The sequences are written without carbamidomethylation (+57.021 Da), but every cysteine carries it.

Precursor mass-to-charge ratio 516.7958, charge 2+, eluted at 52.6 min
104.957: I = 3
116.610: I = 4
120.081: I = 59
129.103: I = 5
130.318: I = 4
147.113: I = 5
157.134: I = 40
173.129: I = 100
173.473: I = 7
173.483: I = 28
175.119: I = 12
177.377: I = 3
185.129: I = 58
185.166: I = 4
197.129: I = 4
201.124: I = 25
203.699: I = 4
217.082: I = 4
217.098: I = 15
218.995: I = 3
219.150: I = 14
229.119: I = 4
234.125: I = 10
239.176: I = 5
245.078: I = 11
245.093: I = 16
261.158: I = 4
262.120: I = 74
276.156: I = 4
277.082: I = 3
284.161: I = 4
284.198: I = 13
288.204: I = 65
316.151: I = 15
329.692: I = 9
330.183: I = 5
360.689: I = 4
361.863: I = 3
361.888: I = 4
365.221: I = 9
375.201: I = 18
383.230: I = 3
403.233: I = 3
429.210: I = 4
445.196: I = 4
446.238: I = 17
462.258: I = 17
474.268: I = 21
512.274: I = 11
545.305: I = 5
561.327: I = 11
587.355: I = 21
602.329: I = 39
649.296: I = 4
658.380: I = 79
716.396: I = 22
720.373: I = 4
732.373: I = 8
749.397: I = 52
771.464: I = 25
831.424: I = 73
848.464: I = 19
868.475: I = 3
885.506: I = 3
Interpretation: ALVFGVANNK (99%)
Theoretical neutral mass: 1031.5764 Da
Mass error: +0.6 ppm
Share of listed intensity explained: 33%
Cleavages seen: 8 of 9
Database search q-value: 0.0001
Source protein: Enoyl-[acyl-carrier-protein] reductase [NADH] (fabI, Q72DY5)
Position in protein: 8-17
Stretches of unproven order: A1-L2
Labelled peaks:
104.957: I = 3 unassigned
116.610: I = 4 unassigned
120.081: I = 59 imm. F
129.103: I = 5 y(1)-H2O
130.318: I = 4 unassigned
147.113: I = 5 y(1)
157.134: I = 40 a(2)
173.129: I = 100 unassigned
173.473: I = 7 unassigned
173.483: I = 28 unassigned
175.119: I = 12 unassigned
177.377: I = 3 unassigned
185.129: I = 58 b(2)
185.166: I = 4 unassigned
197.129: I = 4 unassigned
201.124: I = 25 unassigned
203.699: I = 4 unassigned
217.082: I = 4 unassigned
217.098: I = 15 unassigned
218.995: I = 3 unassigned
219.150: I = 14 unassigned
229.119: I = 4 unassigned
234.125: I = 10 unassigned
239.176: I = 5 unassigned
245.078: I = 11 unassigned
245.093: I = 16 unassigned
261.158: I = 4 y(2)
262.120: I = 74 unassigned
276.156: I = 4 unassigned
277.082: I = 3 unassigned
284.161: I = 4 unassigned
284.198: I = 13 b(3)
288.204: I = 65 unassigned
316.151: I = 15 unassigned
329.692: I = 9 unassigned
330.183: I = 5 unassigned
360.689: I = 4 unassigned
361.863: I = 3 unassigned
361.888: I = 4 unassigned
365.221: I = 9 unassigned
375.201: I = 18 y(3)
383.230: I = 3 unassigned
403.233: I = 3 unassigned
429.210: I = 4 y(4)-NH3
445.196: I = 4 unassigned
446.238: I = 17 y(4)
462.258: I = 17 unassigned
474.268: I = 21 unassigned
512.274: I = 11 unassigned
545.305: I = 5 y(5)
561.327: I = 11 unassigned
587.355: I = 21 b(6)
602.329: I = 39 y(6)
649.296: I = 4 unassigned
658.380: I = 79 unassigned
716.396: I = 22 unassigned
720.373: I = 4 unassigned
732.373: I = 8 y(7)-NH3
749.397: I = 52 y(7)
771.464: I = 25 unassigned
831.424: I = 73 unassigned
848.464: I = 19 y(8)
868.475: I = 3 b(9)-H2O
885.506: I = 3 unassigned
Further peaks fit a co-eluting peptide: SLDEIADLR/2 at m/z 516.27, with y(1) at 175.119 | b(2) at 201.124 | y(2) at 288.204 | b(3) at 316.151 | y(3) at 403.233 | b(4) at 445.196 | y(4) at 474.268 | y(6) at 716.396 | y(7) at 831.424

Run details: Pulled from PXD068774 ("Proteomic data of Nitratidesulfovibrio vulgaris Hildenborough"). The biological source of the sample is Nitratidesulfovibrio vulgaris str. Hildenborough. Proteins were proteolysed with trypsin. Spectra were recorded on Orbitrap Fusion using HCD fragmentation.